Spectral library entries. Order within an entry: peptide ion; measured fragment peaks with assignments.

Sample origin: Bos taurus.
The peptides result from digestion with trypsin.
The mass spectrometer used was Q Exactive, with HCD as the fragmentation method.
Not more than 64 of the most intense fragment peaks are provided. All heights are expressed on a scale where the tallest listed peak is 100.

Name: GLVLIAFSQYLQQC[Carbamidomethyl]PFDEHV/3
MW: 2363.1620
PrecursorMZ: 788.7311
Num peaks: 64
171.113 47 b2
185.165 11 int(LV-CO)
191.118 15 int(AF-CO)
199.181 13 int(LI-CO)
213.160 17 int(LV)
216.098 26 int(SQ)
219.114 19 int(AF)
225.160 22
226.119 9
227.176 14 int(LI)
242.151 16 int(LQ)
249.160 10 int(YL-CO)
255.145 48 y2
257.125 10 int(QQ)
267.108 14 int(EH)
270.181 100 b3
277.155 8 int(YL)
284.197 12
338.243 10
345.155 9
355.271 13 a4
360.156 19 int(PFD)
366.177 13 y3-H2O
379.162 20 int(SQY)
383.266 46 b4
384.190 21 y3
397.282 8 int(VLIA)
405.214 8 int(QYL)
454.302 15
468.353 8 a5
489.200 13 int(PFDE)
496.352 10 b5
499.217 21 y4
520.189 9 int(C[Carbamidomethyl]PFD)
597.268 10
598.262 17
626.258 29 int(PFDEH)
644.269 10
646.282 15 y5
710.350 9
725.329 11 y6-H2O
743.335 93 y6
758.296 8
786.291 11
799.733 22
799.882 11
804.387 11
809.919 10
823.065 8
885.357 8 y7-H2O
886.345 15
887.334 8
903.366 38 y7
933.072 9
1013.413 11 y8-H2O
1014.400 34 y8-NH3
1031.427 11 y8
1141.473 9 y9-H2O
1142.454 30 y9-NH3
1159.486 16 y9
1160.468 8
1272.563 22 y10
1435.626 9 y11
1436.648 8
Assignment confidence: 99%

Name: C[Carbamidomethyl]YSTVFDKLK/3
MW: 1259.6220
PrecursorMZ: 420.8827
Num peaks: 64
90.001 5
91.055 5
101.071 4
102.055 4
103.055 6
107.049 5
115.087 8
116.017 6
116.071 13
120.081 100 immonium F
129.102 97 y1-H2O
130.087 11 y1-NH3
133.043 30 a1
136.076 43 immonium Y
143.081 6
147.113 14 y1
158.092 5
161.038 4
161.093 8 int(ST-CO)
171.077 6 int(ST-H2O)
173.129 13 int(TV-CO)
175.119 12
183.113 6 int(TV-H2O)
183.149 5
188.071 4
189.087 6 int(ST)
201.123 6 int(TV)
205.097 7
209.092 5
223.108 4
226.119 26
233.092 7
242.187 7 y2-H2O
244.129 17 int(DK)
245.125 6
251.083 5
260.197 15 y2
262.150 9
263.103 4 int(FD)
270.146 5
270.180 4
279.080 18
296.106 56 a2
324.101 24 b2
325.699 5 y5²⁺
339.204 5
357.211 7 int(DKL)
361.219 9
373.187 4
388.292 12 y3
391.198 7 int(FDK)
393.122 17 b3-H2O
411.133 8 b3
472.250 5
476.162 6
486.270 5
490.266 7 int(VFDK)
494.169 14 b4-H2O
503.319 19 y4
504.273 10
509.275 5
519.749 4
650.388 23 y5
749.459 5 y6
Assignment confidence: 99%